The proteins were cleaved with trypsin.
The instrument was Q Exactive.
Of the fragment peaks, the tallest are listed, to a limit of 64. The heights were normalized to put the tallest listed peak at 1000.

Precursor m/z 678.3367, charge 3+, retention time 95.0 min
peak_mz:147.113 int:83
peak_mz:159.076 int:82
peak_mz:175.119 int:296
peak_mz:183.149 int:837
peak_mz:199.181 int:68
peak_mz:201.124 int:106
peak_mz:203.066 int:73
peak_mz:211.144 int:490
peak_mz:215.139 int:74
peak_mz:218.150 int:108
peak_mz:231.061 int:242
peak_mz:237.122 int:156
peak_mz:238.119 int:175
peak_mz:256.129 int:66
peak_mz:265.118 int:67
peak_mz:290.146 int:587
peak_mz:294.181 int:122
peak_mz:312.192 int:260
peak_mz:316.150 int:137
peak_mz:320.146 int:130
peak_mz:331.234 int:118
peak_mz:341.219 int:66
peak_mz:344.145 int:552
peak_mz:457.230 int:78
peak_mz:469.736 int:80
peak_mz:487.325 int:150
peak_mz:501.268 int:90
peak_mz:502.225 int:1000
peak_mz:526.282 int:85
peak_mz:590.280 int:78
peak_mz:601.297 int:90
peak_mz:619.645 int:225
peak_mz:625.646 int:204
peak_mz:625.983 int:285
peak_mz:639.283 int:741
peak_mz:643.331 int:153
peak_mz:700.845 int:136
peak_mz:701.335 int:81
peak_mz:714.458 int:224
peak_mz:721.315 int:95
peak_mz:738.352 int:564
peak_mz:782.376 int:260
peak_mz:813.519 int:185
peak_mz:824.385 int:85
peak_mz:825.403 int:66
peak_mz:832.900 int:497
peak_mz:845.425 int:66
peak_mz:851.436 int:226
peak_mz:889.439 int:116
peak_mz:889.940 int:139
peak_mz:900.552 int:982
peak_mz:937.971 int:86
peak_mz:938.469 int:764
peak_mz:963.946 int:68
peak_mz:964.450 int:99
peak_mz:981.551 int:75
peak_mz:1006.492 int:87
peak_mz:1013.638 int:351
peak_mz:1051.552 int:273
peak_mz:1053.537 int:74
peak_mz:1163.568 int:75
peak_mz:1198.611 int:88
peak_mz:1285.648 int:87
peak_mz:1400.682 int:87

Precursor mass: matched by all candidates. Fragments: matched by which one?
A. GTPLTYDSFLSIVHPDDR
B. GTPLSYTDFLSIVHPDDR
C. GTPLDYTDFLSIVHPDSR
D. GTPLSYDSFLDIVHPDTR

Pick A, GTPLTYDSFLSIVHPDDR.

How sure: 0.99
Assignments: b2 = 159.08, y1 = 175.12, int PL-CO = 183.15, int LS = 201.12, int DS = 203.07, int PL = 211.14, int LT = 215.14, int TY-CO = 237.12, b3-H2O = 238.12, b3 = 256.13, int TY = 265.12, y2 = 290.15, int TPL-H2O = 294.18, int TPL = 312.19, y5 2+ = 320.15, y8 2+ = 469.74, y4 = 502.23, y9 2+ = 526.28, int PLTYD = 590.28, y16 3+ = 625.65, y16 3+ iso1 = 625.98, y5 = 639.28, y11 2+ = 643.33, y12 2+ = 700.85, y6 = 738.35, y13 2+ = 782.38, y14-NH3 2+ = 824.39, y14 2+ = 832.90, y7 = 851.44, y15 2+ = 889.44, y15 2+ iso1 = 889.94, y16 2+ = 937.97, y8 = 938.47, b9-H2O = 964.45, y9 = 1051.55, y10 = 1198.61, y11 = 1285.65, y12 = 1400.68
Likely also present: DDLLSVNLGVIAK (2+, m/z 678.89): y1 = 147.11, y2 = 218.15, b2 = 231.06, y3 = 331.23, b3 = 344.15, b4 = 457.23, y5 = 487.33, y8 = 813.52, y9 = 900.55, y10 = 1013.64